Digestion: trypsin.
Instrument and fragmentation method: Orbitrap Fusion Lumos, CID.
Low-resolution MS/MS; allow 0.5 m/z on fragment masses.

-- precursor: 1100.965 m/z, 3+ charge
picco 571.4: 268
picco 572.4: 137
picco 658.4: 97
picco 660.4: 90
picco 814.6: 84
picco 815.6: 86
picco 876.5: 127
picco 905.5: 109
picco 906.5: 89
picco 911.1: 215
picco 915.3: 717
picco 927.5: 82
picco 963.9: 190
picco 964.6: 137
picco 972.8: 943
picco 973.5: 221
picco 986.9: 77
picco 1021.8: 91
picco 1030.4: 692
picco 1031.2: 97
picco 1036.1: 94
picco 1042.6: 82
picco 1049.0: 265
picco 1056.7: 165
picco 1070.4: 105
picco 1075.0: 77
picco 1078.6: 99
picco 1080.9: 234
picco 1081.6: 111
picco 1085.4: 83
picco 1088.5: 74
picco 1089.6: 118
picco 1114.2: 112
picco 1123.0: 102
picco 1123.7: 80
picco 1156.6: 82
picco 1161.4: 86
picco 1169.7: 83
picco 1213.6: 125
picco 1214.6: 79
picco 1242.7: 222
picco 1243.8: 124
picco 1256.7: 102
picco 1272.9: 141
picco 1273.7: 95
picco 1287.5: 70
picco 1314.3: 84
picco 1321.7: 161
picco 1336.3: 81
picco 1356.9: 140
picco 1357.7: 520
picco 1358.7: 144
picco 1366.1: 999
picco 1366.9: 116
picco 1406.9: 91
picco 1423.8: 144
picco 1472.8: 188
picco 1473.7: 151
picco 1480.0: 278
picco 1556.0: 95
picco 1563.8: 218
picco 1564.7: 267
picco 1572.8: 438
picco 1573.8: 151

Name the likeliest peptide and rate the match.
- [TMT6plex]-ILDSVGIEADDDRLNK[TMT6plex]VISELNGK[TMT6plex], probability 99%

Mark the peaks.
| m/z | ion |
|---|---|
| 571.4 | b3 |
| 658.4 | b4 |
| 660.4 | y4 |
| 814.6 | b6 |
| 876.5 | y6 |
| 915.3 | y12^2 |
| 972.8 | y13^2 |
| 986.9 | y23^3 |
| 1030.4 | y14^2 |
| 1056.7 | b8 |
| 1156.6 | b17^2 |
| 1242.7 | b10 |
| 1243.8 | b10+i |
| 1256.7 | b19^2 |
| 1272.9 | y19^2 |
| 1357.7 | b11 |
| 1358.7 | b11+i |
| 1366.1 | y21^2 |
| 1472.8 | b12 |
| 1473.7 | b12+i |
| 1480.0 | y23^2 |

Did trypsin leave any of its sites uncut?
missed=2; after R13 and K16.